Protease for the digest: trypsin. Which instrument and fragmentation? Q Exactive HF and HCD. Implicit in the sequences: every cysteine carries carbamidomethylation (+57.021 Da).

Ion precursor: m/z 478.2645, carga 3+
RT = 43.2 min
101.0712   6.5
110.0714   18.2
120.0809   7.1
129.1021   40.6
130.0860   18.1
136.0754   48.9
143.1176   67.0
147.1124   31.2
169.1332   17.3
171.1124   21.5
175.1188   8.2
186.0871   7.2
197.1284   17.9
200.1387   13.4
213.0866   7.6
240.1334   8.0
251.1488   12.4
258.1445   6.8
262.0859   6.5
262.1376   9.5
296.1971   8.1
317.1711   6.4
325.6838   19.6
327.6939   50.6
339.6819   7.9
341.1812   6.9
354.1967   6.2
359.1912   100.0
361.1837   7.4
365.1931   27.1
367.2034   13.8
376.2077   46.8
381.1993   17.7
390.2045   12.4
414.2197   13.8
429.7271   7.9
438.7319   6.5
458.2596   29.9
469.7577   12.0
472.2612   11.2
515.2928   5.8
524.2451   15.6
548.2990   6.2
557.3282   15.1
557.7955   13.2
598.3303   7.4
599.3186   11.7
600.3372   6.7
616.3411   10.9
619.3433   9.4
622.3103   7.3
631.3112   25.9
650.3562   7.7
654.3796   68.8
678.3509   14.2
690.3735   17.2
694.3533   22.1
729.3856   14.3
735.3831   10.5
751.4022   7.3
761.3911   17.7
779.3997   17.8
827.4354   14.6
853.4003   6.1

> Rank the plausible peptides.
KRETYTPVVPDK [secure]

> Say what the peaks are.
359.1912 y3; 654.3796 y6; 327.6939 y6++; 136.0754 immonium Y; 129.1021 y1-H2O; 147.1124 y1; 458.2596 y4; 130.0860 y1-NH3; 197.1284 internal PV; 779.3997 b6; 761.3911 b6-H2O; 381.1993 b6-H2O++; 169.1332 internal PV-CO; 557.3282 y5; 678.3509 b5; 390.2045 b6++; 472.2612 prec-H2O+++; 262.1376 y2; 296.1971 internal PVV; 429.7271 b7-H2O++; 339.6819 b5++; 650.3562 a5; 213.0866 internal PD; 751.4022 a6; 341.1812 y3-H2O; 438.7319 b7++; 515.2928 b4

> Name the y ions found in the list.
y1, y2, y3, y4, y5 and y6.

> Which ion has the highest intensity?
Identity of m/z 359.1912: y3 - the last 3 residues (PDK), charge 1+.

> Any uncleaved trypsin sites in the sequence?
2 missed: after K1 and R2.